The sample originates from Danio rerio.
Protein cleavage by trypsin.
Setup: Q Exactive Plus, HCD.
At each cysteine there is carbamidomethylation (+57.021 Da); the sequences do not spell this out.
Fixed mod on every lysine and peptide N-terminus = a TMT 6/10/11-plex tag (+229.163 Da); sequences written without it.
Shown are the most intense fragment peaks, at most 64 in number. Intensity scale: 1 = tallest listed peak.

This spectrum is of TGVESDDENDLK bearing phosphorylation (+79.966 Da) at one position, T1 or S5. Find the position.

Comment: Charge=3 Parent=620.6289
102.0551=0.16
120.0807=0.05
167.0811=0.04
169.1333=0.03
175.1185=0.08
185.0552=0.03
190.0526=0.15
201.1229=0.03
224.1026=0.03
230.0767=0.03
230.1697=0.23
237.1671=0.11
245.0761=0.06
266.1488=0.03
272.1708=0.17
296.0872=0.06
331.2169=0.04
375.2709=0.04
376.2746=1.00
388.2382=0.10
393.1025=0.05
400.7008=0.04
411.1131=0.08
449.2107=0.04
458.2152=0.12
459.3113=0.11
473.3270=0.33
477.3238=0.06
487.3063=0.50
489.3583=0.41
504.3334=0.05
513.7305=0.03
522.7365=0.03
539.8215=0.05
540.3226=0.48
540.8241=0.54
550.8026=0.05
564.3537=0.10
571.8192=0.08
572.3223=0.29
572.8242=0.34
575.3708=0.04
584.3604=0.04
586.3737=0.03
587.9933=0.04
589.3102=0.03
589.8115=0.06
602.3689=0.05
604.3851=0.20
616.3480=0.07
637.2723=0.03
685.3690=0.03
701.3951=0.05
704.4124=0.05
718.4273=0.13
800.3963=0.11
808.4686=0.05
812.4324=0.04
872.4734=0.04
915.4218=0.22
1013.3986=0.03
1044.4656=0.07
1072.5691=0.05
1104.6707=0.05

Take b(2) at 388.2382, b(3) at 487.3063 and b(4) at 616.3480: this evidence fits S5 and not T1. The modification is placed on S5, which gives TGVES(ph)DDENDLK.

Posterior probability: 99%
Explained peaks: imm(E) 102.06, internal-ND 230.08, whole tag 230.17, internal-DE 245.08, b(1) 331.22, y(1) 376.27, b(2) 388.24, a(3) 459.31, b(3) 487.31, y(2) 489.36, y(3)-H2O 586.37, y(3) 604.39, b(4) 616.35, b(5)-H3PO4 685.37, y(4)-NH3 701.40, y(4) 718.43, b(6)-H3PO4 800.40, b(7)-H3PO4 915.42, b(7) 1013.40, b(8)-H3PO4 1044.47